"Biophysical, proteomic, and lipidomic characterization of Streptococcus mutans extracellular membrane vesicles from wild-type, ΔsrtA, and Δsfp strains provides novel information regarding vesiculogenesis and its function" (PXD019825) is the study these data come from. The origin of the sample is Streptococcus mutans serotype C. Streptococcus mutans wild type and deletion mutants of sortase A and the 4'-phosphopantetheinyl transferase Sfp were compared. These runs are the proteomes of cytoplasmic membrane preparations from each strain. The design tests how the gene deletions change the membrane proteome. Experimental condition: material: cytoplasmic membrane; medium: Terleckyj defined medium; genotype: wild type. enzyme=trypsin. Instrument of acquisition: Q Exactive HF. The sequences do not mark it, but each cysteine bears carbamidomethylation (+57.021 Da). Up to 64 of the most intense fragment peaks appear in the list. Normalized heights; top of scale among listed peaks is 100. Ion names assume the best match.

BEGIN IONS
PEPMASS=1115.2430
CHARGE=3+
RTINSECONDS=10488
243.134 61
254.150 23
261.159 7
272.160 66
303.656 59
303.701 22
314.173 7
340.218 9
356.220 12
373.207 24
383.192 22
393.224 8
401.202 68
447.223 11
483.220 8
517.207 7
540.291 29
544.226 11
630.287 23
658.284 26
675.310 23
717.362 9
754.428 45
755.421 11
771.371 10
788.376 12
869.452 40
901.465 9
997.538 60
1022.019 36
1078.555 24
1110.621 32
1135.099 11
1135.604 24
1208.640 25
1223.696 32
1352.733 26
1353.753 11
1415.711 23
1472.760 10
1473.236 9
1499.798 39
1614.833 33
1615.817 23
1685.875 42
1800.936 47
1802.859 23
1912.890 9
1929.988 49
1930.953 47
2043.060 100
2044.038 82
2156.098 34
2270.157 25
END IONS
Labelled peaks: y3 393.224; y4 540.291; y6 754.428; y7 869.452; y8 997.538; y9 1110.621; y10 1223.696; y11 1352.733; y12 1499.798; y13 1614.833; y14 1685.875; y15 1800.936; y16 1929.988; y17 2043.060; y17(2+) 1022.019; y18 2156.098; y18(2+) 1078.555; y19(2+) 1135.099; y20(2+) 1208.640; y25(2+) 1415.711; b3 272.160; b4 401.202; y16-NH3 1912.890; b3-H2O 254.150; b4-H2O 383.192; a4 373.207; int LE 243.134; int FL 261.159; int DAFL 447.223; y19(2+) isotope 1135.604
Sequence: SALELGGNDAFLILEDADFELLKDTIFFAR
Match probability: 99%
Mods: none | Mass error: +1.4 ppm | Matched intensity: 68% | Protein: NAD-dependent succinate-semialdehyde dehydrogenase (IGS65_007430, A0AAX1K196) | Residues: 226-255 | Order taken from the database: S1-L3, G6-A10, T25-I26, F28-R30